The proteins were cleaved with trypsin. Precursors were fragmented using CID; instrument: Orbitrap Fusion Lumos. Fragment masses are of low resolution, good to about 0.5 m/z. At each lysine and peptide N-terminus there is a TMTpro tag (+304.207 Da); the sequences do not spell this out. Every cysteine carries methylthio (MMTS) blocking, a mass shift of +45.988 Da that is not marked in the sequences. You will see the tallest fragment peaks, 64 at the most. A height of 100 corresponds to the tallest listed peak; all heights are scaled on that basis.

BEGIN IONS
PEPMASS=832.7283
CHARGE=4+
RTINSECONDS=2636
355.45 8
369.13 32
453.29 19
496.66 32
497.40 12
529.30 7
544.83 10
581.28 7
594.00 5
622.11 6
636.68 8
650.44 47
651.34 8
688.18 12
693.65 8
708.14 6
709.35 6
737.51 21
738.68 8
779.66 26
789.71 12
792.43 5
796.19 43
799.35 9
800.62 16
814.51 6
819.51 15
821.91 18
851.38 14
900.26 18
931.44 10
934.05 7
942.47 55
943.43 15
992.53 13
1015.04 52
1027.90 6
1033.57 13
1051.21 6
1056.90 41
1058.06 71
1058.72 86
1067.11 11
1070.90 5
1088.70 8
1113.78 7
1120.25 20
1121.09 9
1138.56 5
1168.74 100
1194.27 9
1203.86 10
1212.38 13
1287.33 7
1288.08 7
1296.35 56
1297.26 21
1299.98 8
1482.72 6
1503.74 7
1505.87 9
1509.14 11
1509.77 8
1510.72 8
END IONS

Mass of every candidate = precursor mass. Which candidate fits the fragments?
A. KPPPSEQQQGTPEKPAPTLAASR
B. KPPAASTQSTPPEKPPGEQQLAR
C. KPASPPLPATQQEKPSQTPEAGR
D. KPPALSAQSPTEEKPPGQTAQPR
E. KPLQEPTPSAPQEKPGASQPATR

Answer: C
Matched b and y ions by option: 9 for A, 10 for B, 23 for C, 10 for D and 7 for E.

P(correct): 0.99
Annotation: 369.13 -> b1(2+), 453.29 -> b3(2+), 529.30 -> y5, 544.83 -> y12(3+), 594.00 -> b6(2+), 650.44 -> b7(2+), 688.18 -> y10(2+), 737.51 -> b1, 738.68 -> b1 isotope, 779.66 -> y19(3+), 796.19 -> b14(3+), 900.26 -> b17(3+), 931.44 -> y14(2+), 934.05 -> b18(3+), 942.47 -> y9, 943.43 -> y9 isotope, 992.53 -> b4, 1015.04 -> y16(2+), 1120.25 -> y18(2+), 1168.74 -> y19(2+), 1212.38 -> y20(2+), 1287.33 -> y22-18(2+), 1296.35 -> y22(2+), 1299.98 -> b7, 1503.74 -> y11